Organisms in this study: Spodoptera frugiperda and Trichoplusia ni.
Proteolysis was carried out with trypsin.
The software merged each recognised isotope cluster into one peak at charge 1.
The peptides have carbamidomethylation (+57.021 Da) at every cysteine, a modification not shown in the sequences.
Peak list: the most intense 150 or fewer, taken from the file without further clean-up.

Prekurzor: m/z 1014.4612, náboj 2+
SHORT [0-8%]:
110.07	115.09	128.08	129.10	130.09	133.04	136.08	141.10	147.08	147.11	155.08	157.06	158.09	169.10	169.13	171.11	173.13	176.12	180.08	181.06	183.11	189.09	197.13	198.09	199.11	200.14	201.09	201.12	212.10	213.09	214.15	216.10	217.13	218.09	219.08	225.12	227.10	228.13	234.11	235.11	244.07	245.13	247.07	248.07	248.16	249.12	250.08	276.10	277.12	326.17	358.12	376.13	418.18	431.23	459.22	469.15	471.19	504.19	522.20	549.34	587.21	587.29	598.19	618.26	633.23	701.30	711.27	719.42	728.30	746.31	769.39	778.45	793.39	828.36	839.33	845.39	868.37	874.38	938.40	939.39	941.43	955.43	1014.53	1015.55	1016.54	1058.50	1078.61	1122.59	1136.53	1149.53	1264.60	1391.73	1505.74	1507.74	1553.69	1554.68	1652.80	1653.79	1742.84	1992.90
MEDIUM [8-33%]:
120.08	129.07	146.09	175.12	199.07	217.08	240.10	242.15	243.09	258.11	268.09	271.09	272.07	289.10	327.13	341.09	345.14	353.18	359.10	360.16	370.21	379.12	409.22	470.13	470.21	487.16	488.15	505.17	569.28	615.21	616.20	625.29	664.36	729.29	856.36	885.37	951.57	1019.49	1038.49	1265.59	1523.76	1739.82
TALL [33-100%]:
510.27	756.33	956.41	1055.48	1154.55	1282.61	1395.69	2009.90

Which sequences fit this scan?
* QCSEQLQVVAEMDTSFR 0.99

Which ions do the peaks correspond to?
175.12: y_1, 409.22: y_3, 510.27: y_4, 625.29: y_5, 756.33: y_6, 885.37: y_7, 956.41: y_8, 1055.48: y_9, 1154.55: y_10, 1282.61: y_11, 1395.69: y_12, 1523.76: y_13, 1652.80: y_14, 1739.82: y_15, 289.10: b_2, 376.13: b_3, 505.17: b_4, 633.23: b_5, 746.31: b_6, 874.38: b_7, 158.09: y_1-NH3, 938.40: y_8-H2O, 939.39: y_8-NH3, 1136.53: y_10-H2O, 1264.60: y_11-H2O, 1265.59: y_11-NH3, 1505.74: y_13-H2O, 941.43: y_16-H2O²⁺, 271.09: b_2-H2O, 272.07: b_2-NH3, 358.12: b_3-H2O, 359.10: b_3-NH3, 487.16: b_4-H2O, 488.15: b_4-NH3, 615.21: b_5-H2O, 616.20: b_5-NH3, 728.30: b_6-H2O, 729.29: b_6-NH3, 856.36: b_7-H2O, 955.43: b_8-H2O, 171.11: int VA, 189.09: int TS, 199.07: int SE-H2O, 200.14: int QV-CO, 201.09: int AE, 214.15: int QL-CO, 217.08: int SE, 219.08: int MD-CO, 228.13: int QV, 235.11: int SF, 240.10: int EQ-H2O, 242.15: int QL, 247.07: int MD, 248.07: int CS, 258.11: int EQ, 327.13: int SEQ-H2O, 345.14: int SEQ, 370.21: int QLQ, 120.08: F immonium, 133.04: C(cam) immonium, 176.12: y_1 isotope, 218.09: int SE isotope

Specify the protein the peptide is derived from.
Mitochondrial import receptor subunit TOM40 homolog 1 (LOC118280699, A0A2H1WBQ1, Spodoptera frugiperda), residues 231 to 247; the same sequence is also encoded elsewhere (other genes: 1).

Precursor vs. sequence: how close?
Calculated m/z: 1014.4617; error: -0.5 ppm.

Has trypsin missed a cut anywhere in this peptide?
No missed sites.

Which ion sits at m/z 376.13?
At m/z 376.13: b_3, corresponding to the first 3 residues (QCS), charge 1+.